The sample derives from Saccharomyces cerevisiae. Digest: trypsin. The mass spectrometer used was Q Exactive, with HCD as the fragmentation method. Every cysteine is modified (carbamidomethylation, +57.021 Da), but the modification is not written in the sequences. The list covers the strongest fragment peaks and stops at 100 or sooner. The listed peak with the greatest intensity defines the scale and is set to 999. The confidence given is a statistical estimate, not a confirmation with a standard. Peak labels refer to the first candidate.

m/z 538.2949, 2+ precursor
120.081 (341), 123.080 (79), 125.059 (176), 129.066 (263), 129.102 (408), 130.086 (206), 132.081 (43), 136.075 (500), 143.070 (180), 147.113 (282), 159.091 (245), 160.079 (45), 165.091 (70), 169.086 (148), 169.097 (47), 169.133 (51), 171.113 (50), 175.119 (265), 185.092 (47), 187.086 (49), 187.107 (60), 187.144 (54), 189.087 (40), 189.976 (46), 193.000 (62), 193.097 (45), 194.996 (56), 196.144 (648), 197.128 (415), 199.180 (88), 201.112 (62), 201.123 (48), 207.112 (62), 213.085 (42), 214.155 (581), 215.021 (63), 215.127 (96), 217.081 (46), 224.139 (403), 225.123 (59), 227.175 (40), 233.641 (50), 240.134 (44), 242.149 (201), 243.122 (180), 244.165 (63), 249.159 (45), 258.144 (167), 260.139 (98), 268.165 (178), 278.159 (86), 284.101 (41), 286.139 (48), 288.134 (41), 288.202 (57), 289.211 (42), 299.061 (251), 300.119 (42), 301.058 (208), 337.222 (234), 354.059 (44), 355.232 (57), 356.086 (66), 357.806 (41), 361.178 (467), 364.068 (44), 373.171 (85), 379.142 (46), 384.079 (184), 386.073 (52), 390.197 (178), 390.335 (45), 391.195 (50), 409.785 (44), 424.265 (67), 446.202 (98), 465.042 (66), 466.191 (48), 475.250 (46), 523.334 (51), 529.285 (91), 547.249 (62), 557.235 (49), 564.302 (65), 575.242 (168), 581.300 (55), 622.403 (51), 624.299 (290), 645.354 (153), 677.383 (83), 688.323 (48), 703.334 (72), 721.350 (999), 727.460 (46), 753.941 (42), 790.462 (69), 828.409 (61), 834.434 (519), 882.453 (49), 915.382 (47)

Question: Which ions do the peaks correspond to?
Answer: 147.113 y1 | 390.197 y3 | 624.299 y5 | 721.350 y6 | 361.178 y6^2 | 834.434 y7 | 242.149 b2 | 355.232 b3 | 129.102 y1-H2O | 130.086 y1-NH3 | 258.144 y2-H2O | 373.171 y3-NH3 | 703.334 y6-H2O | 224.139 b2-H2O | 225.123 b2-NH3 | 337.222 b3-H2O | 214.155 a2 | 529.285 prec-H2O^2 | 446.202 int. PSFN | 575.242 int. PSFNE | 120.081 Imm-F

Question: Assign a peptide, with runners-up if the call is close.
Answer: QILPSFNEK
Assignment confidence: near certain
Also possible: none close

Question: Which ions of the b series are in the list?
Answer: b2 and b3.

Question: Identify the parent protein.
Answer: Nucleoporin NUP159 (NUP159, P40477), residues 25 to 33.

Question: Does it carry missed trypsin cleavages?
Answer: The peptide contains none.

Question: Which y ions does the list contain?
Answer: y1, y3, y5, y6 and y7.